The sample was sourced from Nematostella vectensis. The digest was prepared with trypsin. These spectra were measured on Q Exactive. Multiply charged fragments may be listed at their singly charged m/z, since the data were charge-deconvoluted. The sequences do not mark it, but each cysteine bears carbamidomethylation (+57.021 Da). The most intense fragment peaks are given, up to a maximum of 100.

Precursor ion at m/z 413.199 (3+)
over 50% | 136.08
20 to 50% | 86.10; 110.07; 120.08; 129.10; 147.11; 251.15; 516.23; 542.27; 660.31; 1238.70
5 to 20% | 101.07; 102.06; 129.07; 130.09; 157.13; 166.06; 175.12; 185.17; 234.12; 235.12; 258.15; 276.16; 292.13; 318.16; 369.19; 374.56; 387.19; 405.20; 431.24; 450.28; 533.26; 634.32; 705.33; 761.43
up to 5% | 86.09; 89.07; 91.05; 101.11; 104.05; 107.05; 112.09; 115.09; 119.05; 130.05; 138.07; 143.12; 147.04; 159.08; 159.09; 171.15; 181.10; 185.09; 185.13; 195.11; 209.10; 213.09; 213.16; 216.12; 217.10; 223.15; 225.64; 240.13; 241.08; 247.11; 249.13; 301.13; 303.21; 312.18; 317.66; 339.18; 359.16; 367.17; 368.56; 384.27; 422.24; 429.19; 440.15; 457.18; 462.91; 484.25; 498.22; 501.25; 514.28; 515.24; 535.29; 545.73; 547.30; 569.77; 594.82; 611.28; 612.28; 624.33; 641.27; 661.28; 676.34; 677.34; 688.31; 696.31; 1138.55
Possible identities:
1. LHYQYQEEK - 99%
Mods: none; Matched intensity: 56%
Identified fragments: {"immonium L/I": 86.10, "immonium Q": 101.07, "immonium K": 101.11, "immonium E": 102.06, "immonium H": 110.07, "y1-H2O": 129.10, "y1-NH3": 130.09, "immonium Y": 136.08, "y1": 147.11, "a2": 223.15, "b2": 251.15, "y2-H2O": 258.15, "y2": 276.16, "int. YQ": 292.13, "int. HY": 301.13, "y3-H2O": 387.19, "y3": 405.20, "int. HYQ": 429.19, "a4": 514.28, "y4-H2O": 515.24, "y4-NH3": 516.23, "y4": 533.26, "b4": 542.27, "a5": 677.34, "b5-NH3": 688.31, "y5": 696.31, "b5": 705.33}